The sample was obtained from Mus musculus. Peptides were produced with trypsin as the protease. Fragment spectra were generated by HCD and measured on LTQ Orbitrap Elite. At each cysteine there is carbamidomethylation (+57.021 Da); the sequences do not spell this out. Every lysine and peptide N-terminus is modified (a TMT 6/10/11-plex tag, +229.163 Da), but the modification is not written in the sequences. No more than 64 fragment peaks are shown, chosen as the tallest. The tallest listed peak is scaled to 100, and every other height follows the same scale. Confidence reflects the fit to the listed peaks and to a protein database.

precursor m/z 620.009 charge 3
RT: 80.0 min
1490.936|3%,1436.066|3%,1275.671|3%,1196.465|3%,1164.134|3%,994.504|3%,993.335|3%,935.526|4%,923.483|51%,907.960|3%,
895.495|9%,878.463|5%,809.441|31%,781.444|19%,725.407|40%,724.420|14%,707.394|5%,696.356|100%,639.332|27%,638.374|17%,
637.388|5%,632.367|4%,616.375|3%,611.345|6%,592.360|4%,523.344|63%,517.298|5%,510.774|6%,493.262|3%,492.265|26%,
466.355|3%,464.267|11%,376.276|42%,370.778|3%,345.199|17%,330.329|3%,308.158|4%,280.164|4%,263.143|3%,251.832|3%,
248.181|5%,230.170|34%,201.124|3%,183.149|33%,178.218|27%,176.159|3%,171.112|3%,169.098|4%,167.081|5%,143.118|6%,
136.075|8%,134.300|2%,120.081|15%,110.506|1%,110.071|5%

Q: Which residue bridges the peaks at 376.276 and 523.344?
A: The interval measures 147.068 and matches phenylalanine (F), residue mass 147.068.

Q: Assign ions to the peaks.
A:
mz,ion
376.276,y(1)
523.344,y(2)
638.374,y(3)
725.407,y(4)
935.526,y(6)
345.199,b(1)
492.265,b(2)
639.332,b(3)
696.356,b(4)
809.441,b(5)
923.483,b(6)
707.394,y(4)-H2O
464.267,a(2)
611.345,a(3)
781.444,a(5)
143.118,internal GI-CO
171.112,internal GI
201.124,internal IS
120.081,imm F
230.170,whole tag

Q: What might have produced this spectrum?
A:
1. DFFGINPISN[+0.9840]FK (0.98)